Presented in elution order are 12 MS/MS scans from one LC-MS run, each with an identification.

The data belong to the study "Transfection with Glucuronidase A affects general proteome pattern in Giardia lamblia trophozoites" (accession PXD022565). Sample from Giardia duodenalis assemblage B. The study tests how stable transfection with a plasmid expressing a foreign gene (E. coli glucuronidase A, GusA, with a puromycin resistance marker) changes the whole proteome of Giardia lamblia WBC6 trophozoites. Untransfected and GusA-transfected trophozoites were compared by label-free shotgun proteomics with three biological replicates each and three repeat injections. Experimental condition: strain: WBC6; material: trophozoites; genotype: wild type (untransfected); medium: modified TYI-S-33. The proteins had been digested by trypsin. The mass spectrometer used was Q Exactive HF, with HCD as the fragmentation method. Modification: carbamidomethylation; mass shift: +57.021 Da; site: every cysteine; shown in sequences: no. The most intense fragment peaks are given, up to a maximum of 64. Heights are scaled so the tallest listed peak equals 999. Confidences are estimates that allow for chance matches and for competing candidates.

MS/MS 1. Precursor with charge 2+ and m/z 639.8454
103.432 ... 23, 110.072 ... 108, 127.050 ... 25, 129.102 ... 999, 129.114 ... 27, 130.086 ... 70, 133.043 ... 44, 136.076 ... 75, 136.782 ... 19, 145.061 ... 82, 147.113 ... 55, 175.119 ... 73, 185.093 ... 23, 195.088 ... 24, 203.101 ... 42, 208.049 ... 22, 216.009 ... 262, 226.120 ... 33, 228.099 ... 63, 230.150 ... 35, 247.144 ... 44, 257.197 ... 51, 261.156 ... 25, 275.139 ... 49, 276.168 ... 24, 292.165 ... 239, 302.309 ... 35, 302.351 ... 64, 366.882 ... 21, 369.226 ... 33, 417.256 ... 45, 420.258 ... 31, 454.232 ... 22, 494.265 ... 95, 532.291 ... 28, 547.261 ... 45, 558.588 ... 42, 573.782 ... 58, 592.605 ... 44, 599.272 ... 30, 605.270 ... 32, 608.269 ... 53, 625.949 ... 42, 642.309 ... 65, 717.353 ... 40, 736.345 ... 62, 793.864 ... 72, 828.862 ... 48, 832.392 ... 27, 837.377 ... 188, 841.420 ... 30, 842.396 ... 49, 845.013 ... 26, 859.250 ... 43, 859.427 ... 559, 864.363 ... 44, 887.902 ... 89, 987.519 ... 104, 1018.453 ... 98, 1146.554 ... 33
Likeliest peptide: YKKPTTNNANK
Probability: 0.90
Close rivals: none
Chemical formula: C55H91N17O18; Measured neutral mass: 1277.676 Da
Peak assignments: y1 (147.113); y2 (261.156); y8 (859.427); y9 (987.519); y9^2 (494.265); b2 (292.165); b3 (420.258); y1-H2O (129.102); y1-NH3 (130.086); y8-H2O (841.420); y8-NH3 (842.396); b2-NH3 (275.139); immonium Y (136.076)

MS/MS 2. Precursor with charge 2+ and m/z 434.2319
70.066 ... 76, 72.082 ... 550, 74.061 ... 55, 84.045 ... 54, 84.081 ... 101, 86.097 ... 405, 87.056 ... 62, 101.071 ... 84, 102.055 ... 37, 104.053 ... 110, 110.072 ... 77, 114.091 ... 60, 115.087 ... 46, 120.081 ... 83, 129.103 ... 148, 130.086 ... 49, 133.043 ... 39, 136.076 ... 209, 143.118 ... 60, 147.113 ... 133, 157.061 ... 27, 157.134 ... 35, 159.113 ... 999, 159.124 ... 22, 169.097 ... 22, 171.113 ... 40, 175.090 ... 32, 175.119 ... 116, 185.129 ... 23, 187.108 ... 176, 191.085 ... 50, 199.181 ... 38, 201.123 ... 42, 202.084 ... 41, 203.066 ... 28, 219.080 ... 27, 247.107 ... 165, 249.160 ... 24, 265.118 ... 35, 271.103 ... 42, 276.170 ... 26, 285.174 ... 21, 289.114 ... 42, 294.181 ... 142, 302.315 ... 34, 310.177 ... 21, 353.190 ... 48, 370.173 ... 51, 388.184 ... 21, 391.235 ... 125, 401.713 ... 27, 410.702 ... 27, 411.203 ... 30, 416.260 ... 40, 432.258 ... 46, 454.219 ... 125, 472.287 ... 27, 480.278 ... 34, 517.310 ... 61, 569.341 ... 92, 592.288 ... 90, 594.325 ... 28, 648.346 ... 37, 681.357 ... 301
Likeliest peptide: SVSNSVFK
Probability: 0.99
Close rivals: none
Chemical formula: C38H62N10O13; Measured neutral mass: 866.449 Da
Peak assignments: y1 (147.113); y2 (294.181); y4 (480.278); y5 (594.325); y6 (681.357); b2 (187.108); b4 (388.184); y1-H2O (129.103); y1-NH3 (130.086); y2-H2O (276.170); b2-H2O (169.097); b4-H2O (370.173); a2 (159.113); internal SN (202.084); internal SNS-H2O (271.103); internal SNS (289.114); immonium V (72.082); immonium K-NH3 (84.081); immonium N (87.056); immonium F (120.081)

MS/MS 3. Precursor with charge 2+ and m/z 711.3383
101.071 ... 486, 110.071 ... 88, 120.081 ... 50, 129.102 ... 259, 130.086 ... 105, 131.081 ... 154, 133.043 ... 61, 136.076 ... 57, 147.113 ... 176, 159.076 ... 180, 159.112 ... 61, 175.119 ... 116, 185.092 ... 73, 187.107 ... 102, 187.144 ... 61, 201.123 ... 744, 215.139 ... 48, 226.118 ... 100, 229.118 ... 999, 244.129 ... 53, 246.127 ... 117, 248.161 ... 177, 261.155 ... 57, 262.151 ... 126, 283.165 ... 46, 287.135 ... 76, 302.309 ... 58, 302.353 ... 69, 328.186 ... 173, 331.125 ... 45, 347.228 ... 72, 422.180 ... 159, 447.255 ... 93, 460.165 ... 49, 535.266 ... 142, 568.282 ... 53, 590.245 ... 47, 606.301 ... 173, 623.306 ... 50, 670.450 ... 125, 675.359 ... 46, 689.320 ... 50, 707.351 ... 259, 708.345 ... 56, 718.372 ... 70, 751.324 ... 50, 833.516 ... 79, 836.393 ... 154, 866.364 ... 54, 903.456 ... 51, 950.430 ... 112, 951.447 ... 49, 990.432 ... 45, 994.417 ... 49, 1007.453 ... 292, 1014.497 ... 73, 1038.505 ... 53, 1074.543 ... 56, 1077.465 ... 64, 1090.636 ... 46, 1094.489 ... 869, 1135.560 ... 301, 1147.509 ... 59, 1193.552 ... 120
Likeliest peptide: DLVSGNETALCSR
Probability: 0.99
Close rivals: none
Chemical formula: C56H96N18O23S; Species: Giardia duodenalis; Measured neutral mass: 1420.662 Da
Peak assignments: y1 (175.119); y2 (262.151); y3 (422.180); y4 (535.266); y5 (606.301); y6 (707.351); y7 (836.393); y8 (950.430); y9 (1007.453); y10 (1094.489); y11 (1193.552); b2 (229.118); b3 (328.186); y9-NH3 (990.432); y10-NH3 (1077.465); a2 (201.123); internal VS-CO (159.112); internal VS (187.107); internal VSG-H2O (226.118); internal VSG (244.129); immonium C(cam) (133.043)
Probably mixed in: SDQEKYPLIVTK (2+), giving y1 (147.113); y2 (248.161); b3 (331.125); y3 (347.228); b4 (460.165); y6 (670.450); b6 (751.324); y7 (833.516); b9 (1074.543)

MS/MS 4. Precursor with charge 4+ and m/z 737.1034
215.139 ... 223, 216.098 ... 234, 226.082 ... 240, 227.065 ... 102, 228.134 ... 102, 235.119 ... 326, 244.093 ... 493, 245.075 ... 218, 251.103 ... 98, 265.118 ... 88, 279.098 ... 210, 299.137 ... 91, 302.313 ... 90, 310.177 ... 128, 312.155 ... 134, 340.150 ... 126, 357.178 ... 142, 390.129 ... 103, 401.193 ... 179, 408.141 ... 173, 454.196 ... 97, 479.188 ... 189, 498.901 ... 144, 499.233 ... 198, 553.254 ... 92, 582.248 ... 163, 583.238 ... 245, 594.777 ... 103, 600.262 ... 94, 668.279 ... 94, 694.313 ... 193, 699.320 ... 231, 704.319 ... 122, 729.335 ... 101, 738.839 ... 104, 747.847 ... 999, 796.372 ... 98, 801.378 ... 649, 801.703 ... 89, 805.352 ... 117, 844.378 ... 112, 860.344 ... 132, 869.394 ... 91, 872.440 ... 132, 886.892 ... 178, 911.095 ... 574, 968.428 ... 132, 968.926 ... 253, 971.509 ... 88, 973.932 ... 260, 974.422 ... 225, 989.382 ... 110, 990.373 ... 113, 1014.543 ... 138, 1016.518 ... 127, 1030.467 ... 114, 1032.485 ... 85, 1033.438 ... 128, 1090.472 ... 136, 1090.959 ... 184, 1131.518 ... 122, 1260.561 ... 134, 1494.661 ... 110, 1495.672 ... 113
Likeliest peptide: TISLEQAQKPSKDDTDSASFKDCFAR
Probability: 0.90
Close rivals: none
Chemical formula: C124H197N35O46S; Measured neutral mass: 2944.384 Da
Peak assignments: y4 (553.254); y5 (668.279); y6 (796.372); y8 (1030.467); y10^2 (594.777); y17^2 (973.932); y21^3 (801.378); y22^3 (844.378); y24^3 (911.095); b2 (215.139); y12-NH3^2 (694.313)

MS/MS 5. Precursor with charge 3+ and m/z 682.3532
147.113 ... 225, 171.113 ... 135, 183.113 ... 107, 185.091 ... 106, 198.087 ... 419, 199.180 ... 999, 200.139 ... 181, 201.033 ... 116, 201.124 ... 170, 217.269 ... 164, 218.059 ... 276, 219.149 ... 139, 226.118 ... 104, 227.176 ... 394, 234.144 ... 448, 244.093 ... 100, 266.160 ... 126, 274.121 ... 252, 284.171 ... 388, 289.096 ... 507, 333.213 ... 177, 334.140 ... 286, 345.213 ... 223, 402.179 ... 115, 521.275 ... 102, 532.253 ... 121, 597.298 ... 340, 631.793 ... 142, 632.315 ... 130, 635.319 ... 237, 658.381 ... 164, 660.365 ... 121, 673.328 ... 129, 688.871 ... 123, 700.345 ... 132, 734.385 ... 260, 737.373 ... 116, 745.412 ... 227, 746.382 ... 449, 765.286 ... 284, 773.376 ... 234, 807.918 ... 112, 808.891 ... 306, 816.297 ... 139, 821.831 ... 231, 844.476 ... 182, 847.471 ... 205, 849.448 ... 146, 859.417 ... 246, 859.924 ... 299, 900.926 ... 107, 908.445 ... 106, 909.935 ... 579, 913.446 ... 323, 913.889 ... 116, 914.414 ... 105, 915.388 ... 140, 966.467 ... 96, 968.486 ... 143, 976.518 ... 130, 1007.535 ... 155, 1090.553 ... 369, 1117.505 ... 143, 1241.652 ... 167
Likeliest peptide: LLTTACGSPHYVSPEVVSK
Probability: 0.99
Close rivals: none
Chemical formula: C90H145N23O29S; Species: Giardia duodenalis; Measured neutral mass: 2044.038 Da
Peak assignments: y1 (147.113); y2 (234.144); y3 (333.213); y6 (658.381); y7 (745.412); y8 (844.476); y9 (1007.535); y11 (1241.652); y14^2 (773.376); y15^2 (808.891); y16^2 (859.417); y17^2 (909.935); b2 (227.176); y17-H2O^2 (900.926); a2 (199.180); internal ACG (289.096); y16^2 13C (859.924)
Probably mixed in: LCNELVNTCIK (2+), giving b2 (274.121); y4 (521.275); y5 (635.319); y6 (734.385); y7 (847.471); y8 (976.518); y9 (1090.553)

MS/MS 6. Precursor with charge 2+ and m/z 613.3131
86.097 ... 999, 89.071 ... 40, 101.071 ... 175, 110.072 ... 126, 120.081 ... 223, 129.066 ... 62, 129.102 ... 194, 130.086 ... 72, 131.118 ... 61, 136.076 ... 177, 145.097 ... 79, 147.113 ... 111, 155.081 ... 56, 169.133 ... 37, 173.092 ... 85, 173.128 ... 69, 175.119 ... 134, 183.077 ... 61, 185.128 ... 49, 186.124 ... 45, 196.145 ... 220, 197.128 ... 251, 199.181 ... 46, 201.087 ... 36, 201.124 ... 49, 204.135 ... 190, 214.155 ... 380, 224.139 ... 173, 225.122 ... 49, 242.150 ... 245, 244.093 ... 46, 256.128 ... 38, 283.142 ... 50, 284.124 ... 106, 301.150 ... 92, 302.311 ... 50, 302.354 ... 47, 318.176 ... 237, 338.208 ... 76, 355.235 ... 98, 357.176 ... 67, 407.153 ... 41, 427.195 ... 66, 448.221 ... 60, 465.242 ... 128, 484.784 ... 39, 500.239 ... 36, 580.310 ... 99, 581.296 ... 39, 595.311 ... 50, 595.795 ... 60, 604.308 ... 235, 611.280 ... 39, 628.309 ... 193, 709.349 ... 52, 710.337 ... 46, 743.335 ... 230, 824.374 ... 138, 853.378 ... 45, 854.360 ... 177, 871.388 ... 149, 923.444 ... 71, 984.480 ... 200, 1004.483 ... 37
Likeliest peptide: QLLQDYFNGK
Probability: 0.99
Close rivals: none
Chemical formula: C56H84N14O17; Species: Giardia duodenalis; Measured neutral mass: 1224.612 Da
Peak assignments: y1 (147.113); y2 (204.135); y3 (318.176); y4 (465.242); y5 (628.309); y6 (743.335); y7 (871.388); y8 (984.480); b2 (242.150); b3 (355.235); y1-H2O (129.102); y1-NH3 (130.086); y2-H2O (186.124); y3-NH3 (301.150); y4-NH3 (448.221); y5-NH3 (611.280); y7-H2O (853.378); y7-NH3 (854.360); y7-H2O^2 (427.195); b2-H2O (224.139); b2-NH3 (225.122); b3-NH3 (338.208); b5-H2O (580.310); b5-NH3 (581.296); b8-H2O (1004.483); a1 (101.071); a2 (214.155); precursor-H2O^2 (604.308); internal QD (244.093); internal LQD (357.176); internal QDY (407.153); immonium L/I (86.097); immonium F (120.081); immonium Y (136.076)

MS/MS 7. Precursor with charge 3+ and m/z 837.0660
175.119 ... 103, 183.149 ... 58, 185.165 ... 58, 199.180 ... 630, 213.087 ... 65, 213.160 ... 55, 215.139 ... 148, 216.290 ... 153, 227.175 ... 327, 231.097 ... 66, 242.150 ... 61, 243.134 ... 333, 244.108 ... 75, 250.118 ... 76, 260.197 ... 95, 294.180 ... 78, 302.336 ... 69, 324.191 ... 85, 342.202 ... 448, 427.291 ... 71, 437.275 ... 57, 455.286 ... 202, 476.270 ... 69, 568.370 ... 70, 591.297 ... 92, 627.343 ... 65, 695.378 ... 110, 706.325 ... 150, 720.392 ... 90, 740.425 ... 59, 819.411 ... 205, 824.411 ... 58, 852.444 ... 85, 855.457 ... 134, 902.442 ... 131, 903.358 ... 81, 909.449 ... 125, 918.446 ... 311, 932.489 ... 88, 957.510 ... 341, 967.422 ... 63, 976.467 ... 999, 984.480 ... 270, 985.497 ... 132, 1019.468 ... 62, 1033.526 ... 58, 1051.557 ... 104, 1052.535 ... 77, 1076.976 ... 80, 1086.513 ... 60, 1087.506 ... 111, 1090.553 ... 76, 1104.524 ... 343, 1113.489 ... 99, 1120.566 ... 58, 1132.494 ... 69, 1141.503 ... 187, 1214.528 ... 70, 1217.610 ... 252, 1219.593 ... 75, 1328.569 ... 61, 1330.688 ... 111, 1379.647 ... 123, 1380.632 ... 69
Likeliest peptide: GWTEVTPPTIVNTECEGGSSLFK
Probability: 0.90
Close rivals: none
Chemical formula: C110H169N27O38S; Species: Giardia duodenalis; Measured neutral mass: 2508.176 Da
Peak assignments: y2 (294.180); y7 (695.378); y8 (824.411); y10 (1113.489); y11 (1214.528); y12 (1328.569); y17^2 (918.446); b2 (244.108); y9-NH3 (967.422); y17-H2O^2 (909.449)
Probably mixed in: LLEDCFTHICESAILDDSEIK (3+), giving b2 (227.175); y2 (260.197); y4 (476.270); y5 (591.297); y6 (706.325); y7 (819.411); y8 (932.489)

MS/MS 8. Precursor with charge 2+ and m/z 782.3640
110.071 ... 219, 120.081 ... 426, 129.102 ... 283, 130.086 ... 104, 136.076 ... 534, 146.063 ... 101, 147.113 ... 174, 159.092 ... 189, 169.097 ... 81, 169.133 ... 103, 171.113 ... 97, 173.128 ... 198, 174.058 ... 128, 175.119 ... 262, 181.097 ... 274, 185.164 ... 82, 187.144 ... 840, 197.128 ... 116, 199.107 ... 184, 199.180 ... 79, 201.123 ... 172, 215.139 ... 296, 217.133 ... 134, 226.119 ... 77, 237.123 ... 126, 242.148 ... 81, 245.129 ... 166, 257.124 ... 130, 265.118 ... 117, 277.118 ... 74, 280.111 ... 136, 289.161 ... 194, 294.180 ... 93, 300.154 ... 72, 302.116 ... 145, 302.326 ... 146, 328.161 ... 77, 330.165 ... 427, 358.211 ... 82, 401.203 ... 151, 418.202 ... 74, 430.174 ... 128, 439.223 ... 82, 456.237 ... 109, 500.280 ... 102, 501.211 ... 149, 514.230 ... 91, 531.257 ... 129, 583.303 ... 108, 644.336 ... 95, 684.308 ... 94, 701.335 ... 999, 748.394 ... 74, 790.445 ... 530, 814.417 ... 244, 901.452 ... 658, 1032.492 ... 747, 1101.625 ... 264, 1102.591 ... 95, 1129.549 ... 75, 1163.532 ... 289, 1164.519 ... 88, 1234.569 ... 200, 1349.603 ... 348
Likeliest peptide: TLDAMMSLPWENR
Probability: 0.90
Close rivals: none
Chemical formula: C67H106N18O21S2; Measured neutral mass: 1562.713 Da
Peak assignments: y1 (175.119); y2 (289.161); y3 (418.202); y5 (701.335); y6 (814.417); y7 (901.452); y8 (1032.492); y9 (1163.532); y10 (1234.569); y11 (1349.603); b2 (215.139); b3 (330.165); b4 (401.203); y5-NH3 (684.308); b2-H2O (197.128); b5-H2O (514.230); a2 (187.144); internal SL-CO (173.128); internal SL (201.123); internal LDA (300.154); internal WEN (430.174); immonium W (159.092)

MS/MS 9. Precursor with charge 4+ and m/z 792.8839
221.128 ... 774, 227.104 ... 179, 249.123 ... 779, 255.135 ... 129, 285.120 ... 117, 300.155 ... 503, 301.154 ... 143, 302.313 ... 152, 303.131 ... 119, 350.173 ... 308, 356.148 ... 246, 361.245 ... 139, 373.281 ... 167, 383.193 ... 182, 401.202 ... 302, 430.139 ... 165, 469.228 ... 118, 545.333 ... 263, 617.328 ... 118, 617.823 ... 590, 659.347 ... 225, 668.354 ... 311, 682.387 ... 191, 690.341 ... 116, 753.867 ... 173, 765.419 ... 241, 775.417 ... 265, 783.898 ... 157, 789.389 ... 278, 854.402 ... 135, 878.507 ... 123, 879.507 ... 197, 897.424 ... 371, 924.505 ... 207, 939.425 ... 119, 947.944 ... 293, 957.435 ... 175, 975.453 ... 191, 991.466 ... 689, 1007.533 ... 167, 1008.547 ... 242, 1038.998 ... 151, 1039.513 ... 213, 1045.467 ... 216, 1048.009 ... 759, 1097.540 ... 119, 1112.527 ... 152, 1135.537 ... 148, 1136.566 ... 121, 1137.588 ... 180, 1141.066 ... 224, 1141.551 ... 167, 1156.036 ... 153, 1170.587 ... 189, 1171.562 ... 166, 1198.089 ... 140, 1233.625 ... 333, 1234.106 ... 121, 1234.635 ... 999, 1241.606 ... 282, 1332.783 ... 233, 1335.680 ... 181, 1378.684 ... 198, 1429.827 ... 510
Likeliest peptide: DALTNSTANSVLSTSEAGAHAMDELHGDLLK
Probability: 0.98
Close rivals: none
Chemical formula: C131H214N38O51S; Measured neutral mass: 3167.506 Da
Peak assignments: y3 (373.281); y5 (545.333); y6 (682.387); y8 (924.505); y10 (1170.587); y11 (1241.606); y12 (1378.684); y14^2 (753.867); y15^2 (789.389); y17^2 (897.424); y18^2 (947.944); y19^2 (991.466); y20^2 (1048.009); y21^2 (1097.540); y22^2 (1141.066); y23^2 (1198.089); y24^2 (1233.625); b3 (300.155); b4 (401.202); b10 (975.453); y18-NH3^2 (939.425); y20-H2O^2 (1038.998); y20-NH3^2 (1039.513); b4-H2O (383.193); b10-H2O (957.435); internal TNS-H2O (285.120); internal TNS (303.131)

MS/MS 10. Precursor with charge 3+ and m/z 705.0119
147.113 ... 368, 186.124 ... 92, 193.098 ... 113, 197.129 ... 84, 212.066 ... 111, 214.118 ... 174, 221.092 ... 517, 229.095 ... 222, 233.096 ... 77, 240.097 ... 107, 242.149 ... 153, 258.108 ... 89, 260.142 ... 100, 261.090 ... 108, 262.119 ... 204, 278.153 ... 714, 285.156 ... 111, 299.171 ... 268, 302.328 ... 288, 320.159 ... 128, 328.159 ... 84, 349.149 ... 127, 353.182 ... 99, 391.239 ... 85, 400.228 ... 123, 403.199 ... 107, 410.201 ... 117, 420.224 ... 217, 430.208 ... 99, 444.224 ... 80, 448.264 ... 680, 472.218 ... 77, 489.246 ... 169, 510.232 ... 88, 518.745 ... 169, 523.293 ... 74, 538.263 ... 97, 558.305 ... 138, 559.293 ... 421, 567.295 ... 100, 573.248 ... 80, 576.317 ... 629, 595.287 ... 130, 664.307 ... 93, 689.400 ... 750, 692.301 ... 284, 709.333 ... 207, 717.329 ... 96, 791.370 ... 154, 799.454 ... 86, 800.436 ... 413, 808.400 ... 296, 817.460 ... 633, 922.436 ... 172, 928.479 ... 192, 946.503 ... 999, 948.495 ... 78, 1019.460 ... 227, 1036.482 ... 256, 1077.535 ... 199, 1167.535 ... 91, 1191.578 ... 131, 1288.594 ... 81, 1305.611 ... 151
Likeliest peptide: YGVGAFNVNNMEQIQGIMK
Probability: 0.99
Close rivals: none
Chemical formula: C92H145N25O28S2; Species: Giardia duodenalis; Measured neutral mass: 2112.014 Da
Peak assignments: y1 (147.113); y2 (278.153); y3 (391.239); y4 (448.264); y5 (576.317); y6 (689.400); y7 (817.460); y8 (946.503); y9 (1077.535); y10 (1191.578); y11 (1305.611); b2 (221.092); b3 (320.159); b6 (595.287); b7 (709.333); b8 (808.400); b9 (922.436); b10 (1036.482); b11 (1167.535); y2-H2O (260.142); y5-NH3 (559.293); y7-NH3 (800.436); y8-H2O (928.479); y11-NH3 (1288.594); b5-H2O (430.208); b7-NH3 (692.301); b8-NH3 (791.370); b10-NH3 (1019.460); a2 (193.098); a6 (567.295); internal NV-CO (186.124); internal NV (214.118); internal NN (229.095); internal ME-CO (233.096); internal EQ-H2O (240.097); internal QI (242.149); internal EQ (258.108); internal ME (261.090); internal FN (262.119); internal GVGA (285.156); internal IQG (299.171); internal NVN (328.159)

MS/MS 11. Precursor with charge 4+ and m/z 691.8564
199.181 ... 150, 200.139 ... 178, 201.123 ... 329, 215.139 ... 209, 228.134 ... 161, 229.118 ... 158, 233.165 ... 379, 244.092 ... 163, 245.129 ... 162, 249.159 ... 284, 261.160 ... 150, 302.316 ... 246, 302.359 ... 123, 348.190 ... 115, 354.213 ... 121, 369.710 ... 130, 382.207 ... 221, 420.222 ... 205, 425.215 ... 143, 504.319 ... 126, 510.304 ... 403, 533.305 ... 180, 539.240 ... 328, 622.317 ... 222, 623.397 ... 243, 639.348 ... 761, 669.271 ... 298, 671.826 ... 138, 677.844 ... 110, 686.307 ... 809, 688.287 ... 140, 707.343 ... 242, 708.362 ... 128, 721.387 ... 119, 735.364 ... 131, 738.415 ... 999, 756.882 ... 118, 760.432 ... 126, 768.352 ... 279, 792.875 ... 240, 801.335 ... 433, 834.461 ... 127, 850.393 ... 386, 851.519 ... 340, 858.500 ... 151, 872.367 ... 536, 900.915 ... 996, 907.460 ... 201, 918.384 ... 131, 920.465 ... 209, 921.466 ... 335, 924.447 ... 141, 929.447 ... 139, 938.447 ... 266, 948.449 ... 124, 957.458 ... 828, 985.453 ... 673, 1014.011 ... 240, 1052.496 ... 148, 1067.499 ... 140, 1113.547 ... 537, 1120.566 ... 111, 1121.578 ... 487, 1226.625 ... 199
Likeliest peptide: DIKPANVLITDDDQLKLADFGFCR
Probability: 0.99
Close rivals: none
Chemical formula: C122H194N32O39S; Species: Giardia duodenalis; Measured neutral mass: 2763.396 Da
Peak assignments: y4 (539.240); y5 (686.307); y6 (801.335); y7 (872.367); y8 (985.453); y9 (1113.547); y10 (1226.625); y11^2 (677.844); y12^2 (735.364); y13^2 (792.875); y14^2 (850.393); y15^2 (900.915); y16^2 (957.458); y17^2 (1014.011); y19^2 (1120.566); b2 (229.118); b6 (639.348); b7 (738.415); b7^2 (369.710); y5-NH3 (669.271); y16-H2O^2 (948.449); b6-NH3 (622.317); b7-NH3 (721.387); b8-NH3 (834.461); a2 (201.123); internal IT (215.139); internal DQ (244.092); internal PANV (382.207)

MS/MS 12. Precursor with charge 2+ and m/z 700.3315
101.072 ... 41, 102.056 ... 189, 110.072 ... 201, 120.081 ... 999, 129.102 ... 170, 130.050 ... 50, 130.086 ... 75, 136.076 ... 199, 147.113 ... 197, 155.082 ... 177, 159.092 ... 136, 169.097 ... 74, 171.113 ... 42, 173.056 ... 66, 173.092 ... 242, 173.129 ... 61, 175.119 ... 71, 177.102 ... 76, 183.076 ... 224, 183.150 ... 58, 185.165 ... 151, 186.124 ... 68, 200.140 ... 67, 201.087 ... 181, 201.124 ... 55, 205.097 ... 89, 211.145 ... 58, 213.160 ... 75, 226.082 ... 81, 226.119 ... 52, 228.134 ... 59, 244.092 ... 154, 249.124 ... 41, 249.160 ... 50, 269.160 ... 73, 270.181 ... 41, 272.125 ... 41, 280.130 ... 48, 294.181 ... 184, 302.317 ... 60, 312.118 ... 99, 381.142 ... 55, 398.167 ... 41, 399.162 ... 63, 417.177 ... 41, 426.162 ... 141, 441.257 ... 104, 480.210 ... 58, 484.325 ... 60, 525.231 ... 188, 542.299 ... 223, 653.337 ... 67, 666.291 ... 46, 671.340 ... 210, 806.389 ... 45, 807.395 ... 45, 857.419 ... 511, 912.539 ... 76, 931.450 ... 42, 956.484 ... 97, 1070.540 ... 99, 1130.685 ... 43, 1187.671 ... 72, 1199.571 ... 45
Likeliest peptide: EAENVWETFFK
Probability: 0.99
Close rivals: none
Chemical formula: C66H90N14O20; Measured neutral mass: 1398.648 Da
Peak assignments: y1 (147.113); y2 (294.181); y4 (542.299); y5 (671.340); y6 (857.419); y7 (956.484); y8 (1070.540); y9 (1199.571); b2 (201.087); y1-H2O (129.102); y1-NH3 (130.086); y5-H2O (653.337); b2-H2O (183.076); b3-H2O (312.118); b4-H2O (426.162); b5-H2O (525.231); a1 (102.056); a2 (173.092); internal EN-H2O (226.082); internal EN (244.092); internal TF (249.124); internal WET (417.177); immonium F (120.081); immonium W (159.092)